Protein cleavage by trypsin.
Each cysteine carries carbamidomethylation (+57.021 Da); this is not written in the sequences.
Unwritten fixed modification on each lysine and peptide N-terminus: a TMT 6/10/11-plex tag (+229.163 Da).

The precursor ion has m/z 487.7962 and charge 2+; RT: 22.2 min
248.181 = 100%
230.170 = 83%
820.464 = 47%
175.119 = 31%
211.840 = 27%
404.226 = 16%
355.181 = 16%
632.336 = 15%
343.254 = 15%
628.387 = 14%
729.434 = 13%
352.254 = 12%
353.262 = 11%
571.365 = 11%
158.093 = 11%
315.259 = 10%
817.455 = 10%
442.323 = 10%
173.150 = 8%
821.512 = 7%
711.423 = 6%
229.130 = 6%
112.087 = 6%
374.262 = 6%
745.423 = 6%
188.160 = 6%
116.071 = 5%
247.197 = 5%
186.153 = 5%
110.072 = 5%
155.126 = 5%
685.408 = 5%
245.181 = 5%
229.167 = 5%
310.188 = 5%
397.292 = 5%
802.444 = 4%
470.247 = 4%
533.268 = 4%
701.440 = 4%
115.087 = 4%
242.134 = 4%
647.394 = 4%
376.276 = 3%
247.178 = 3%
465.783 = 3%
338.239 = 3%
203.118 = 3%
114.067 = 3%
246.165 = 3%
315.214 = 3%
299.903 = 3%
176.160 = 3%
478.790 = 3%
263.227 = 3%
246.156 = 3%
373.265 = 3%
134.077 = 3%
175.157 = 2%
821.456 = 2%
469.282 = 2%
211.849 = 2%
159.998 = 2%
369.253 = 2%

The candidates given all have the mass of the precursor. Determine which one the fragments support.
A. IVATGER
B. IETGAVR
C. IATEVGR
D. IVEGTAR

It is D, IVEGTAR. Per candidate, the matched b and y ions number 5 for A, 3 for B, 3 for C and 10 for D.

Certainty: 99%
Peak assignments:
y1: 175.119
y2: 246.156
y4: 404.226
y5: 533.268
y6: 632.336
b1: 343.254
b2: 442.323
b3: 571.365
b4: 628.387
b5: 729.434
y1-NH3: 158.093
y2-NH3: 229.130
b5-H2O: 711.423
a1: 315.259
a5: 701.440
prec-H2O++: 478.790
R-NH3 immonium: 112.087
whole tag: 230.170